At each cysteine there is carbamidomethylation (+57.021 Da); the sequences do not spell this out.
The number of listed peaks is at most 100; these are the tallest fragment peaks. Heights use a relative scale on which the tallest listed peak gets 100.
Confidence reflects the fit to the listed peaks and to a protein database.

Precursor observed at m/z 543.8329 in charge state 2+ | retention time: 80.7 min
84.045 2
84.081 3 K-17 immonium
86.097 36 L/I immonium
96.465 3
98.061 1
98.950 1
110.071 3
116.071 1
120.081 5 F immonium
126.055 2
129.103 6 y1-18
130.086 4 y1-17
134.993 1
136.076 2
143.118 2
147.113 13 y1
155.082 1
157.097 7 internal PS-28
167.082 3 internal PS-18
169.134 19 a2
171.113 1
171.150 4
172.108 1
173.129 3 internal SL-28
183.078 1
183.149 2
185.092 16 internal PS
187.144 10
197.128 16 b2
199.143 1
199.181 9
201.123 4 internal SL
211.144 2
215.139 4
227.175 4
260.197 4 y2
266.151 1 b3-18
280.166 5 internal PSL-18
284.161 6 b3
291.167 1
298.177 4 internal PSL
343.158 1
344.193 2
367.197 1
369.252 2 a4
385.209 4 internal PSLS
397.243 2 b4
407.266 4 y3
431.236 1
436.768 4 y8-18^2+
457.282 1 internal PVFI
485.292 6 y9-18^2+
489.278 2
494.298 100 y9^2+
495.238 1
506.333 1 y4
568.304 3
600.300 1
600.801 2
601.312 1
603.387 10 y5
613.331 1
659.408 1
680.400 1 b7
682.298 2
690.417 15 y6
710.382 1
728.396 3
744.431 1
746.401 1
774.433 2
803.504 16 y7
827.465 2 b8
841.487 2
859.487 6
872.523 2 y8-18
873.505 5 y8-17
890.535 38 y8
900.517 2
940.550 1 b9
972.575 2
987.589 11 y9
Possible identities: {"VPSLSPVFIK": 0.99}
Molecular formula: C53H87N11O13; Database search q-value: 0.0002; From protein: Uncharacterized protein (WBGene00305152, A0A8R1V6M9); Location: 231-240; Protein's organism: Pristionchus pacificus; Neutral mass: 1085.651 Da; Residues whose order the peaks leave open: none
Further peaks fit a co-eluting peptide: IILDNIISGK (2+, m/z 543.33): 227.175 b2 | 291.167 y3 | 746.401 y7 | 859.487 y8 | 972.575 y9

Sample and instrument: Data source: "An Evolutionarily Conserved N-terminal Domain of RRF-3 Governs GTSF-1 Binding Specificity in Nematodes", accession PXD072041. Species listed for the study: Caenorhabditis briggsae and Pristionchus pacificus. Recorded for this sample: material: whole animals (gravid adults); genotype: wild type; treatment: IgG control (rabbit IgG); time: adult; extract: immunoprecipitation. Digestion protease: trypsin. The peptide ions were fragmented by HCD; the mass spectrometer was Q Exactive Plus.